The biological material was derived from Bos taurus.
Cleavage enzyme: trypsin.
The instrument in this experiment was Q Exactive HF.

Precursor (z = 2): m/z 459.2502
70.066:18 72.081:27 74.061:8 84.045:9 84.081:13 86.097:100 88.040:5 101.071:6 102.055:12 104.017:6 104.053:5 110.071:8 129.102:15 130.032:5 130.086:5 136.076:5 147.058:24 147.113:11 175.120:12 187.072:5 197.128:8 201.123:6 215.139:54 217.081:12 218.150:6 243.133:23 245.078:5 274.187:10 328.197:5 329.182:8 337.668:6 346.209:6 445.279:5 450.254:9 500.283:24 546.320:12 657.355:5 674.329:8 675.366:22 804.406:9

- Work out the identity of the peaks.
  147.113: y1 +K, 218.150: y2 +A, 346.209: y3 +Q, 445.279: y4 +V, 546.320: y5 +T, 675.366: y6 +E, 804.406: y7 +E, 243.133: b2 +LE, 129.102: y1-H2O, 130.086: y1-NH3, 201.123: y2-NH3, 328.197: y3-H2O, 329.182: y3-NH3, 657.355: y6-H2O, 215.139: a2, 72.081: imm V, 74.061: imm T, 84.045: imm E-H2O, 84.081: imm K-NH3, 86.097: imm L/I, 101.071: imm Q, 102.055: imm E

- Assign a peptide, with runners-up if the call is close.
    LEETVQAK (confidence 99%)

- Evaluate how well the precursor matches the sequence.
  The theoretical m/z is 459.2506, which gives an error of -0.8 ppm.

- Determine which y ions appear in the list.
  y1, y2, y3, y4, y5, y6 and y7.

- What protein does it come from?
  Coronin-1A (CORO1A, Q92176), residues 454 to 461.

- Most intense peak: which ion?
  What appears at m/z 86.097 is imm L/I, namely the immonium ion of leucine or isoleucine.